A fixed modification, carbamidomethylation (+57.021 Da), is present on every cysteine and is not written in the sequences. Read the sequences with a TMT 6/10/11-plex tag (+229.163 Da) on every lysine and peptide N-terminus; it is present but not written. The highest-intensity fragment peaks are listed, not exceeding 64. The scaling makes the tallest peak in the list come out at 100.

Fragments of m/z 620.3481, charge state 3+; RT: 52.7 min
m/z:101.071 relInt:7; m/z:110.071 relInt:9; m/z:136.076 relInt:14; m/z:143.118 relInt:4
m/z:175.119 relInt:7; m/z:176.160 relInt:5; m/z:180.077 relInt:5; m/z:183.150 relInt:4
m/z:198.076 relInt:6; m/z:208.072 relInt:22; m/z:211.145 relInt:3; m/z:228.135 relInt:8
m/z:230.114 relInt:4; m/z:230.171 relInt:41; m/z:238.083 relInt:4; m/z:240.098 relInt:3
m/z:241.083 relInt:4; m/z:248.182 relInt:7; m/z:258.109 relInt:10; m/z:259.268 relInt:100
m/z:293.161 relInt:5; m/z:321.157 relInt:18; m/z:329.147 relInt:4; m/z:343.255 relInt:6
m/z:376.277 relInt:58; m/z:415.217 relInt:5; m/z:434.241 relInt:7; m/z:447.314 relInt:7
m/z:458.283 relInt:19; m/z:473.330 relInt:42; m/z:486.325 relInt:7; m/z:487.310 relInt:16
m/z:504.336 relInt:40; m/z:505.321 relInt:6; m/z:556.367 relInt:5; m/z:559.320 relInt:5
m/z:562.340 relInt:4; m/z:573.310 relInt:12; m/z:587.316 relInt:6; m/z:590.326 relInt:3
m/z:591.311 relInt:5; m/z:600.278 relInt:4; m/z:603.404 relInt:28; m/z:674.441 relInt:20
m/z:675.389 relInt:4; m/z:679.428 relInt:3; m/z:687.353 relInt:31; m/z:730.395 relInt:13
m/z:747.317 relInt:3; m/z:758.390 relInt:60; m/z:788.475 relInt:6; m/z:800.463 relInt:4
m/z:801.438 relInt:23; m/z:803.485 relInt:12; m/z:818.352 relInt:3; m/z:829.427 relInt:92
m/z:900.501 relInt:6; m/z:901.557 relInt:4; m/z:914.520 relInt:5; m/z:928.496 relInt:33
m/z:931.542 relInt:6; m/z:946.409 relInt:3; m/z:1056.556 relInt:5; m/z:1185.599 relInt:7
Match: LN[Deamidated]DNAAVQEAVQK
Certainty: very high
Molecular formula: C74[13C]8H137N19[15N]2O27
Calculated mass: 1858.0202 Da
Precursor error: +1.2 ppm
Intensity explained: 60%
Cleavages seen: 12 of 12
Precursor neutral mass: 1858.022 Da
Peaks accounted for:
m/z:101.071 relInt:7 assignment:Q immonium; m/z:110.071 relInt:9 assignment:unassigned; m/z:136.076 relInt:14 assignment:unassigned; m/z:143.118 relInt:4 assignment:unassigned
m/z:175.119 relInt:7 assignment:unassigned; m/z:176.160 relInt:5 assignment:unassigned; m/z:180.077 relInt:5 assignment:unassigned; m/z:183.150 relInt:4 assignment:unassigned
m/z:198.076 relInt:6 assignment:unassigned; m/z:208.072 relInt:22 assignment:unassigned; m/z:211.145 relInt:3 assignment:unassigned; m/z:228.135 relInt:8 assignment:int. VQ
m/z:230.114 relInt:4 assignment:int. QE-CO; m/z:230.171 relInt:41 assignment:cleaved tag; m/z:238.083 relInt:4 assignment:unassigned; m/z:240.098 relInt:3 assignment:int. QE-H2O
m/z:241.083 relInt:4 assignment:unassigned; m/z:248.182 relInt:7 assignment:unassigned; m/z:258.109 relInt:10 assignment:int. QE; m/z:259.268 relInt:100 assignment:unassigned
m/z:293.161 relInt:5 assignment:unassigned; m/z:321.157 relInt:18 assignment:unassigned; m/z:329.147 relInt:4 assignment:int. QEA; m/z:343.255 relInt:6 assignment:b1
m/z:376.277 relInt:58 assignment:y1; m/z:415.217 relInt:5 assignment:unassigned; m/z:434.241 relInt:7 assignment:unassigned; m/z:447.314 relInt:7 assignment:unassigned
m/z:458.283 relInt:19 assignment:b2; m/z:473.330 relInt:42 assignment:unassigned; m/z:486.325 relInt:7 assignment:y2-H2O; m/z:487.310 relInt:16 assignment:y2-NH3
m/z:504.336 relInt:40 assignment:y2; m/z:505.321 relInt:6 assignment:unassigned; m/z:556.367 relInt:5 assignment:unassigned; m/z:559.320 relInt:5 assignment:unassigned
m/z:562.340 relInt:4 assignment:unassigned; m/z:573.310 relInt:12 assignment:b3; m/z:587.316 relInt:6 assignment:unassigned; m/z:590.326 relInt:3 assignment:unassigned
m/z:591.311 relInt:5 assignment:unassigned; m/z:600.278 relInt:4 assignment:unassigned; m/z:603.404 relInt:28 assignment:y3; m/z:674.441 relInt:20 assignment:y4
m/z:675.389 relInt:4 assignment:unassigned; m/z:679.428 relInt:3 assignment:unassigned; m/z:687.353 relInt:31 assignment:b4; m/z:730.395 relInt:13 assignment:a5
m/z:747.317 relInt:3 assignment:unassigned; m/z:758.390 relInt:60 assignment:b5; m/z:788.475 relInt:6 assignment:unassigned; m/z:800.463 relInt:4 assignment:unassigned
m/z:801.438 relInt:23 assignment:unassigned; m/z:803.485 relInt:12 assignment:y5; m/z:818.352 relInt:3 assignment:unassigned; m/z:829.427 relInt:92 assignment:b6
m/z:900.501 relInt:6 assignment:a7; m/z:901.557 relInt:4 assignment:unassigned; m/z:914.520 relInt:5 assignment:y6-NH3; m/z:928.496 relInt:33 assignment:b7
m/z:931.542 relInt:6 assignment:y6; m/z:946.409 relInt:3 assignment:unassigned; m/z:1056.556 relInt:5 assignment:b8; m/z:1185.599 relInt:7 assignment:b9

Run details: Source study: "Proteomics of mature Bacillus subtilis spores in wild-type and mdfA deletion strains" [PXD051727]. The material is from Bacillus subtilis PY79. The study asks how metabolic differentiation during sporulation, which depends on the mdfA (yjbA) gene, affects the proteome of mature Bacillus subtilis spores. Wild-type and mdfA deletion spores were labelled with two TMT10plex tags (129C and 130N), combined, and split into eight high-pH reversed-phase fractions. Experimental condition: strain: PY79; material: mature spores; extract: high pH reversed-phase peptide fraction; fraction: 2. Proteins were cut into peptides with trypsin. Instrument | Orbitrap Fusion.